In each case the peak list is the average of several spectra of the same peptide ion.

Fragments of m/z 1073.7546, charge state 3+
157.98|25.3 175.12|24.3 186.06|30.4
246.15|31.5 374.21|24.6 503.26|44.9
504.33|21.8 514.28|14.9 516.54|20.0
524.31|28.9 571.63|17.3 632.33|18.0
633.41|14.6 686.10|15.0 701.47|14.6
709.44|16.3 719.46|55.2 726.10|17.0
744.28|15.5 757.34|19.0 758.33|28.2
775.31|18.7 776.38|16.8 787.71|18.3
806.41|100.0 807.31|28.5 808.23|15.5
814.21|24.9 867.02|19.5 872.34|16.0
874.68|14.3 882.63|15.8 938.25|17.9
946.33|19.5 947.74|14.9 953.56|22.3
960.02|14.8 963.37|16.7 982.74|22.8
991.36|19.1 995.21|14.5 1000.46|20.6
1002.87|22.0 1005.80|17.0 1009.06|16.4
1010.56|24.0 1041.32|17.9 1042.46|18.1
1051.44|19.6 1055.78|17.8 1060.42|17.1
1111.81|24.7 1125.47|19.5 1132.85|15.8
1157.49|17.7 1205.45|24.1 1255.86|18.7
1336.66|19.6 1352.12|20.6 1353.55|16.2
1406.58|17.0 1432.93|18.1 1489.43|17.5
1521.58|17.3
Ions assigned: y_7 = 806.41, y_6 = 719.46, y_4 = 503.26, y_2 = 246.15, b_2 = 186.06, y_7+i = 807.31, b_8-NH3 = 758.33, b_9-H2O = 814.21, y_3 = 374.21, y_1 = 175.12, y_11-NH3 = 1205.45, y_20²⁺ = 1000.46, y_13 = 1336.66, y_9 = 1051.44, b_8-H2O = 757.34, b_8 = 775.31, y_5 = 632.33, b_16-H2O²⁺ = 709.44
Best candidate: NASNDGSEGM(ox)LGAGTGM(ox)DAN(deam)GGNGNMSSEEQAR (confidence 0.70); else NASN(deam)DGSEGM(ox)LGAGTGM(ox)DANGGNGNMSSEEQAR (confidence 0.10); else something else (confidence 0.20)
The site of the modification is ambiguous.

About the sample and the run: Source organism: Escherichia coli. Tandem mass spectra were obtained by HCD. Fragment tolerance: 0.5 m/z.